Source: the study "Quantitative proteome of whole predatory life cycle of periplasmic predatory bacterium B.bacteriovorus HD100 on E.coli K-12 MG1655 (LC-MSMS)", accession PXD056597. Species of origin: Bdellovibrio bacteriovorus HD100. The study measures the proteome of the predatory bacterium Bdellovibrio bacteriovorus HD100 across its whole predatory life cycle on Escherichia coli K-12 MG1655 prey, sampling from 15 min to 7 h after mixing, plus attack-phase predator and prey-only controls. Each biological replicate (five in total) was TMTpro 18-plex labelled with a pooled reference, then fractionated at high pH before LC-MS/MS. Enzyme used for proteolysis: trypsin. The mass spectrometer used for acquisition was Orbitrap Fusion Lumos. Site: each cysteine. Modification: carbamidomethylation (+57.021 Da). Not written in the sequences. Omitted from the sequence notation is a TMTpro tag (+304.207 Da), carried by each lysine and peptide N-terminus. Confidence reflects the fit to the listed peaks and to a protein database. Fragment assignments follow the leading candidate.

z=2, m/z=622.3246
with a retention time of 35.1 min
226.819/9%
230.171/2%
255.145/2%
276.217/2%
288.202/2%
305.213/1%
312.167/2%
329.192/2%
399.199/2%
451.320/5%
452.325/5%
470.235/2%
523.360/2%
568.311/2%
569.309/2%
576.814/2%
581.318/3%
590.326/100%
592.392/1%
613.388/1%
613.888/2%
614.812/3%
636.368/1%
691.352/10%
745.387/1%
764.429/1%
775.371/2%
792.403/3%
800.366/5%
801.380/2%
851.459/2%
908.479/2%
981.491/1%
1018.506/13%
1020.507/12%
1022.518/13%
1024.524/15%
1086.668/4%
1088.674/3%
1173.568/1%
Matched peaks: [(329.192, "y3 +GPR"), (691.352, "y6 +FQS"), (792.403, "y7 +T"), (255.145, "y2-17"), (312.167, "y3-17"), (399.199, "y4-17"), (775.371, "y7-17"), (636.368, "b3-64"), (764.429, "b4-64"), (851.459, "b5-64"), (908.479, "b6-64"), (590.326, "p-64^2"), (305.213, "whole tag")]
Best candidate: M[+15.9949]TFQSGPR
Match probability: 90%
Molecular formula: C47[13C]7H87N13[15N]2O16S; Calculated mass: 1242.6351 Da; Error: -0.4 ppm; Matched intensity: 54%; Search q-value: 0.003; Protein match: Protein translocase subunit SecA (secA, Q6MR29); Protein's organism: Bdellovibrio bacteriovorus